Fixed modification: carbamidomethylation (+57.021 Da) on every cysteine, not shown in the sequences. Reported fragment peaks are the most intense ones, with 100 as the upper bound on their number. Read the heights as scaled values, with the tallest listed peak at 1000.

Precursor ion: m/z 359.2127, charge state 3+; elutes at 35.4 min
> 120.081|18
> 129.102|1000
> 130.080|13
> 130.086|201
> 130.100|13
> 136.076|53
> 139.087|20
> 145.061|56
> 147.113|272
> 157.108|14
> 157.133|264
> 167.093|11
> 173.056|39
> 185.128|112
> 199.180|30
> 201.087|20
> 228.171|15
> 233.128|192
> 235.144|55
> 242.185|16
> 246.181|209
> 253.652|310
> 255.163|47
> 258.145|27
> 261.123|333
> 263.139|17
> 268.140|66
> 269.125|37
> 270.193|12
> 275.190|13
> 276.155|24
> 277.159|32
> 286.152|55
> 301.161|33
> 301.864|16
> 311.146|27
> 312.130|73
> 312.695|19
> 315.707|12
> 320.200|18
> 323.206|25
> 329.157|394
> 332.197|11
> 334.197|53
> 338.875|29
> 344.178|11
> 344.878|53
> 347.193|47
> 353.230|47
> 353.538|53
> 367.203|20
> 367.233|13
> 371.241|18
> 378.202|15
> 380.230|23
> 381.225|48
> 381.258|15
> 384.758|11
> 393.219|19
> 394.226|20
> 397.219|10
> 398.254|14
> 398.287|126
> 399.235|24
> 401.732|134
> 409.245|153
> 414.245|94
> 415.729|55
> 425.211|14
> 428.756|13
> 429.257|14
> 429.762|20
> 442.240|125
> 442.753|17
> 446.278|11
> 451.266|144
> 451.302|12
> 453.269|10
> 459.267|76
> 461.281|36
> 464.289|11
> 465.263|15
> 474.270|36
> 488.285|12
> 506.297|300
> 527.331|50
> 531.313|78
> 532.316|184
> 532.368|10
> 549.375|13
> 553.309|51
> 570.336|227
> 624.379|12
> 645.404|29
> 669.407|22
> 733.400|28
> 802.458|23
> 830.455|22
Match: [Carbamyl]-ERLKPYVK, probability 0.80; else ERLK[Carbamyl]PYVK, probability 0.05
Protein match: Cyclin-dependent kinase 9 (LOC113505617, A0A7E5WUI6)
Location: 304-311
Species: Trichoplusia ni
Fragment assignments (best match):
129.10  y1-H2O
130.09  y1-NH3
136.08  Imm-Y
145.06  a1
147.11  y1
173.06  b1
228.17  y2-H2O
233.13  int PY-CO
235.14  int YV-CO
242.19  int LK
246.18  y2
253.65  y4++
261.12  int PY
263.14  int YV
270.19  int RL
277.16  b4-NH3++
301.16  a2
301.86  y7+++
311.15  b2-H2O
312.13  b2-NH3
329.16  b2
334.20  b5++
353.54  precursor-NH3+++
398.29  int RLK
409.25  y3
414.25  a3
415.73  b6++
425.21  b3-NH3
442.24  b3
465.26  b7++
488.29  y4-H2O
506.30  y4
553.31  b4-NH3
570.34  b4
802.46  a6
830.46  b6

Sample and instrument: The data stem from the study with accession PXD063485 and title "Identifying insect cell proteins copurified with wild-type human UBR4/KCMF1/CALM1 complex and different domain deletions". Origin (species): Trichoplusia ni. Recorded for this sample: strain: High Five cells; material: purified recombinant human UBR4/KCMF1/CALM1 complex with copurified insect proteins; extract: HisTrap affinity and size-exclusion purification. enzyme=trypsin. The mass spectrometer used was Orbitrap Exploris 480, with HCD as the fragmentation method.